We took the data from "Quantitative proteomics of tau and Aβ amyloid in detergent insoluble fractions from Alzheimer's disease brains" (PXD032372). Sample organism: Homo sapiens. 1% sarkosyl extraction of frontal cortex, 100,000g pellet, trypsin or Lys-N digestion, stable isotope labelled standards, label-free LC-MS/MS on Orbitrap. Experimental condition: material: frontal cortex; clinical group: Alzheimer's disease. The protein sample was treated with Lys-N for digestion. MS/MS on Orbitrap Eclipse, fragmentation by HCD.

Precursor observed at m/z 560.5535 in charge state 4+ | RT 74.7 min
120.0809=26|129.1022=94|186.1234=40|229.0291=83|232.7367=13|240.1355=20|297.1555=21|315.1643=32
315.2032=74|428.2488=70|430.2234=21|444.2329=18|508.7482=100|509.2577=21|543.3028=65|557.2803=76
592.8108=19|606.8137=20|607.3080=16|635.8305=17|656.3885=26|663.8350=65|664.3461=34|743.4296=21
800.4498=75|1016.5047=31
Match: KDTRSLGEEPVGGLGSLLDPAK, 90%
Modified residues: none
Elemental formula: C96H163N27O34
Matched intensity: 60%
Cleavages seen: 10 of 21
Annotation: y3 315.2032; y4 430.2234; y6 656.3885; y7 743.4296; y8 800.4498; b8++ 444.2329; b9 1016.5047; b9++ 508.7482; b10++ 557.2803; b11++ 606.8137; b13++ 663.8350; y1-H2O 129.1022; int. GLGS 315.1643